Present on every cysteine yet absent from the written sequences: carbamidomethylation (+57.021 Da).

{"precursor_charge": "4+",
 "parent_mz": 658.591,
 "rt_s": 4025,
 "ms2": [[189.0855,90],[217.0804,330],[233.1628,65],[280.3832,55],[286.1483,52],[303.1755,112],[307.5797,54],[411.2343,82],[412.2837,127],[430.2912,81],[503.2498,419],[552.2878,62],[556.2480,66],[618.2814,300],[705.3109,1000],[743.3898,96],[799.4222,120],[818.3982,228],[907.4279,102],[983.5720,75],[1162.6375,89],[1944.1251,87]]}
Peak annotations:
303.1755	y_2
503.2498	y_4
618.2814	y_5
705.3109	y_6
818.3982	y_7
217.0804	b_2
799.4222	b_14 2+
286.1483	y_2-NH3
189.0855	a_2
Sequences that fit:
1. SEIDNVKKQISNLQQSISDAEQR with an M+1 precursor - 90%
Modifications: none | Formula: C108H184N34O42 | Intensity explained: 72% | Measured neutral mass: 2630.335 Da (M+1 peak)

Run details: Sampled organism(s): Homo sapiens. Recorded for this sample: material: urine; method: MStern blot, Q Exactive, 75 min gradient, DDA. Peptides were generated by digestion with trypsin. Fragmentation | HCD.